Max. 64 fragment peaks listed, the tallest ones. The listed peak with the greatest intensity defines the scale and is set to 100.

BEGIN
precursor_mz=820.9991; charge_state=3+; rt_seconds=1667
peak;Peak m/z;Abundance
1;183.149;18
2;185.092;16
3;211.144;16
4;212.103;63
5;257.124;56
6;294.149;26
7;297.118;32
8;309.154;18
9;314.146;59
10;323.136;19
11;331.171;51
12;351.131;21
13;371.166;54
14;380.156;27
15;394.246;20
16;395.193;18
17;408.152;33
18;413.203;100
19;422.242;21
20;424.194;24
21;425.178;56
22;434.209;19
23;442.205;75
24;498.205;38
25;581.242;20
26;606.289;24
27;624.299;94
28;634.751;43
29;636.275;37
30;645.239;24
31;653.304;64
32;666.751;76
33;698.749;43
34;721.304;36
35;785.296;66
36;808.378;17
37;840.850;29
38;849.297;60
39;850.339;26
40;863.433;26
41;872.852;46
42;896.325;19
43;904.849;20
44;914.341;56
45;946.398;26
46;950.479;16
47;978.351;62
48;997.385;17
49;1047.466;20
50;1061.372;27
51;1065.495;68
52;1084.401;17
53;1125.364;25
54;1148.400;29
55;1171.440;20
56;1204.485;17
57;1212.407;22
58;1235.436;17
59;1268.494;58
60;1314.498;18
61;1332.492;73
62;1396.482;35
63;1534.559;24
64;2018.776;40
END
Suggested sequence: no peptide assigned
Measured neutral mass: 2459.975 Da

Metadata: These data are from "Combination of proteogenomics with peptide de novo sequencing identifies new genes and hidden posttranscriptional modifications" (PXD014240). The origin of the sample is Sordaria macrospora. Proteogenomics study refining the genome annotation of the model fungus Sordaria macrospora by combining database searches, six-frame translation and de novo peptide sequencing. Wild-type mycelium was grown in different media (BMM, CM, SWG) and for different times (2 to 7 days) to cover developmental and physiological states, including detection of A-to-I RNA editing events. Recorded for this sample: strain: R19027 (wild type); genotype: wild type; genome: PRJNA391581; material: mycelium; time: 7 days; medium: BMM liquid medium; method: trypsin digestion, pH 8. Enzyme used for proteolysis: trypsin.